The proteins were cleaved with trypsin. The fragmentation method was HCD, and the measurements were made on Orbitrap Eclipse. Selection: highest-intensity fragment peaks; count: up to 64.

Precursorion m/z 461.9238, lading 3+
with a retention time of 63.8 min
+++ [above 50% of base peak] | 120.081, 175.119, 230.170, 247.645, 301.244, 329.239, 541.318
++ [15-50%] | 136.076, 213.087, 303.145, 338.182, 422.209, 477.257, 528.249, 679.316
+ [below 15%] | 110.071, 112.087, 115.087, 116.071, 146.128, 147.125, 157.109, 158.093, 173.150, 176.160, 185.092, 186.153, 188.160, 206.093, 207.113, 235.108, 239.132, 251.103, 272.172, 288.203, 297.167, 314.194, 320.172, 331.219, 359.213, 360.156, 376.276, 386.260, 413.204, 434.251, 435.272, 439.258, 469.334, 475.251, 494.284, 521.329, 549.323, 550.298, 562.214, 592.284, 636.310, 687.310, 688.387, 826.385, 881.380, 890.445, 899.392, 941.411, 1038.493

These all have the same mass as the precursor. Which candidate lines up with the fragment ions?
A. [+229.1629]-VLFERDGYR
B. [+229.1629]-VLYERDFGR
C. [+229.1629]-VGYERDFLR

Result: C, [+229.1629]-VGYERDFLR. Per candidate, the matched b and y ions number 3 for A, 2 for B and 8 for C.

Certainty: high
Ion assignments:
175.119: y1
288.203: y2
435.272: y3
550.298: y4
329.239: b1
386.260: b2
549.323: b3
475.251: b6 2+
157.109: y1-H2O
158.093: y1-NH3
688.387: y5-H2O
1038.493: y8-NH3
301.244: a1
521.329: a3
112.087: imm(R-NH3)
120.081: imm(F)
136.076: imm(Y)
230.170: tag ion